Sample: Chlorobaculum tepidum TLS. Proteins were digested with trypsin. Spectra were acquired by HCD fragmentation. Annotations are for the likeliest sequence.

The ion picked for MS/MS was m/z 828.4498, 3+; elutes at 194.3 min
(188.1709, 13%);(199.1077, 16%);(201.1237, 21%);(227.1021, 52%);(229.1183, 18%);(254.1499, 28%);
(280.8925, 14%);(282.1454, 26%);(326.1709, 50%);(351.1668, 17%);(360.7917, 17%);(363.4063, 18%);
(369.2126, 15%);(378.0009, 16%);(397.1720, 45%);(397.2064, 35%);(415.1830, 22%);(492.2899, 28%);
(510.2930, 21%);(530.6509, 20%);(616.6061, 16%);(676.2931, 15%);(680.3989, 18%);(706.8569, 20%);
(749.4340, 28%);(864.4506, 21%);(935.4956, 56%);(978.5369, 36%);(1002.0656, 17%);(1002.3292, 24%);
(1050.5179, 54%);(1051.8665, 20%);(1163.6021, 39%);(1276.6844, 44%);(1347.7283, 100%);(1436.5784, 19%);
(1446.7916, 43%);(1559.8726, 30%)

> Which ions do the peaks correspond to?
[(199.11, "int. PE-CO"), (201.12, "int. LD-CO"), (227.10, "int. PE"), (229.12, "int. LD"), (282.15, "b3-H2O"), (326.17, "int. DLP"), (397.17, "b4-H2O"), (397.21, "int. PEVA"), (415.18, "b4"), (492.29, "y4"), (510.29, "int. PEVAL"), (749.43, "y6"), (864.45, "y7"), (935.50, "y8"), (978.54, "y18²⁺"), (1050.52, "y9"), (1163.60, "y10"), (1276.68, "y11"), (1347.73, "y12"), (1446.79, "y13"), (1559.87, "y14")]

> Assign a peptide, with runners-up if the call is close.
EGLDLPEVALVAILDADKEGFLR
Chance of being right: 0.99